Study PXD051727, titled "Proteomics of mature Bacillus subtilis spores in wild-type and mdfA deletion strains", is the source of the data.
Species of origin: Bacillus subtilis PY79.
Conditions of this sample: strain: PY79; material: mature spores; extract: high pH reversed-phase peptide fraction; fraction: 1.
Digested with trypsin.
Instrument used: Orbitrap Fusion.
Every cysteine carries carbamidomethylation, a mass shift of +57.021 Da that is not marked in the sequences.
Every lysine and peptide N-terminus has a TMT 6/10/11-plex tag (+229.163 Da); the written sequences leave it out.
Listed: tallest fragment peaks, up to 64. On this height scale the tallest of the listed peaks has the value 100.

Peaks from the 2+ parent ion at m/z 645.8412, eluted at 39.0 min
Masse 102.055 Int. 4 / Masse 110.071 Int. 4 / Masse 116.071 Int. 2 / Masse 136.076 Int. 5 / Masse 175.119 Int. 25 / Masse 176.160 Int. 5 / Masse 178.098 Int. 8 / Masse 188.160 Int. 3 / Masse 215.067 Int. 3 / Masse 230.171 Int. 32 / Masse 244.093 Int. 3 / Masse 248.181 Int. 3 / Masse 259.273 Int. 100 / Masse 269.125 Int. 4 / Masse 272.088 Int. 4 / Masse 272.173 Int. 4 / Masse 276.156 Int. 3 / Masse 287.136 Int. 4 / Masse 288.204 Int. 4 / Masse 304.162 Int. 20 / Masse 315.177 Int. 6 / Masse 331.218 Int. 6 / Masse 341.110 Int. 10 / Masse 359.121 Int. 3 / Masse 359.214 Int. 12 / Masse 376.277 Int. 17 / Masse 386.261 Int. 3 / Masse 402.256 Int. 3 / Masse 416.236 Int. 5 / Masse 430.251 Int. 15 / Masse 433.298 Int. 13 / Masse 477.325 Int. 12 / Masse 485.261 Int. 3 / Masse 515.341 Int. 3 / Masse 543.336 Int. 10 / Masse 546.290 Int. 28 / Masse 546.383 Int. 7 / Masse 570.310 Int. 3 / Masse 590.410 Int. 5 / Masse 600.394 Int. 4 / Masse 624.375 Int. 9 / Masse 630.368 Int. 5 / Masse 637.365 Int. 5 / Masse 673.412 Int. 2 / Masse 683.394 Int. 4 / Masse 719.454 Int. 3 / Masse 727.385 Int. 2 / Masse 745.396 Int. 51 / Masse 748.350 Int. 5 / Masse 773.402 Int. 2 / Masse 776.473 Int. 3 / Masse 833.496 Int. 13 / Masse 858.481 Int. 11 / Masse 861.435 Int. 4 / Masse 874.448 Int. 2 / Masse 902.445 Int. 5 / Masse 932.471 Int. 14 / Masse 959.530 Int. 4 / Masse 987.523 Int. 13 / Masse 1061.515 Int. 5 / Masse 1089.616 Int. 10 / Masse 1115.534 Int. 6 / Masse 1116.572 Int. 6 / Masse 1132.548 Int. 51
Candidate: EAISDLEER
Estimated confidence: 99%
Modifications: only the fixed ones
Mass error: +1.0 ppm
Cleavages seen: 8 of 8
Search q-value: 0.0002
Source protein: RNA polymerase sigma-F factor (sigF, P07860)
Protein's organism: Bacillus subtilis
Neutral mass: 1289.668 Da
Peak labels: {"102.055": "imm(E)", "175.119": "y_1", "230.171": "intact tag", "287.136": "y_2-NH3", "304.162": "y_2", "331.218": "a_1", "359.214": "b_1", "402.256": "a_2", "430.251": "b_2", "515.341": "a_3", "543.336": "b_3", "546.290": "y_4", "630.368": "b_4", "727.385": "b_5-H2O", "745.396": "b_5", "748.350": "y_6", "858.481": "b_6", "861.435": "y_7", "932.471": "y_8", "959.530": "a_7", "987.523": "b_7", "1116.572": "b_8"}